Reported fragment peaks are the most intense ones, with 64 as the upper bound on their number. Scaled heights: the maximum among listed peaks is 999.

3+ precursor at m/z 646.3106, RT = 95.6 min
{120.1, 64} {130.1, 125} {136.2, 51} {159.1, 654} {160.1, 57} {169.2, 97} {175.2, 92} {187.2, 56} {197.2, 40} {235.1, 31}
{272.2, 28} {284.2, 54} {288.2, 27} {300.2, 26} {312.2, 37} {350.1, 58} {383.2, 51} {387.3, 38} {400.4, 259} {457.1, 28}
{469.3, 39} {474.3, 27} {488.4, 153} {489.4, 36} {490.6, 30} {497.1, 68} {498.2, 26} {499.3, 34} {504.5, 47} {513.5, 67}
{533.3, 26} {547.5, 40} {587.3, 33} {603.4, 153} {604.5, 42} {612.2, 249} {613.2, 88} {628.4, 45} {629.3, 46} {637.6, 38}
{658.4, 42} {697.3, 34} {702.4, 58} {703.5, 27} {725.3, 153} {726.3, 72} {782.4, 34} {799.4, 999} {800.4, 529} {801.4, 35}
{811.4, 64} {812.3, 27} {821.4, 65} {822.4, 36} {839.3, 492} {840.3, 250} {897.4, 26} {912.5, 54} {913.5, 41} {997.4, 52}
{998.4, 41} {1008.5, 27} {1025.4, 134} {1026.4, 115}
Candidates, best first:
1. HN(-17.03)DFDLNWIPVDAIER 70%
2. something unlisted 30%
Peak identities:
{120.1, 64}[immonium F] {130.1, 125}[unknown] {136.2, 51}[unknown] {159.1, 654}[immonium W] {160.1, 57}[unknown] {169.2, 97}[unknown] {175.2, 92}[y1+] {187.2, 56}[unknown] {197.2, 40}[unknown] {235.1, 31}[b2+]
{272.2, 28}[unknown] {284.2, 54}[unknown] {288.2, 27}[unknown] {300.2, 26}[unknown] {312.2, 37}[unknown] {350.1, 58}[b3+] {383.2, 51}[unknown] {387.3, 38}[unknown] {400.4, 259}[y7++] {457.1, 28}[unknown]
{469.3, 39}[unknown] {474.3, 27}[unknown] {488.4, 153}[y4+] {489.4, 36}[y4+ 13C] {490.6, 30}[unknown] {497.1, 68}[b4+] {498.2, 26}[b4+ 13C] {499.3, 34}[unknown] {504.5, 47}[unknown] {513.5, 67}[unknown]
{533.3, 26}[unknown] {547.5, 40}[unknown] {587.3, 33}[unknown] {603.4, 153}[y5+] {604.5, 42}[y5+ 13C] {612.2, 249}[b5+] {613.2, 88}[b5+ 13C] {628.4, 45}[unknown] {629.3, 46}[unknown] {637.6, 38}[unknown]
{658.4, 42}[unknown] {697.3, 34}[unknown] {702.4, 58}[y6+] {703.5, 27}[y6+ 13C] {725.3, 153}[b6+] {726.3, 72}[b6+ 13C] {782.4, 34}[y7-NH3+] {799.4, 999}[y7+] {800.4, 529}[y7+ 13C] {801.4, 35}[unknown]
{811.4, 64}[a7+] {812.3, 27}[unknown] {821.4, 65}[b7-H2O+] {822.4, 36}[b7-H2O+ 13C] {839.3, 492}[b7+] {840.3, 250}[b7+ 13C] {897.4, 26}[unknown] {912.5, 54}[y8+] {913.5, 41}[unknown] {997.4, 52}[unknown]
{998.4, 41}[unknown] {1008.5, 27}[unknown] {1025.4, 134}[b8+] {1026.4, 115}[unknown]

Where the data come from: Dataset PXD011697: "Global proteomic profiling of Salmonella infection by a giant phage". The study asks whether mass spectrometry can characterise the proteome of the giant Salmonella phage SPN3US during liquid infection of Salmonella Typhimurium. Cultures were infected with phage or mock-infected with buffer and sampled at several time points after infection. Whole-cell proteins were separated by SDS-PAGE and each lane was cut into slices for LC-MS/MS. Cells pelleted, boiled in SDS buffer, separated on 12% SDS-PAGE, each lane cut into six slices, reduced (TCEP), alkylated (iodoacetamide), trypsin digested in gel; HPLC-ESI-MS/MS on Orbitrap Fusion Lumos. Experimental condition: organism: Salmonella enterica serovar Typhimurium; material: cells; medium: M9CA medium with glucose. The digesting enzyme was trypsin. Acquisition was done on Orbitrap Fusion Lumos. The fragment scans are low resolution (about ±0.5 m/z).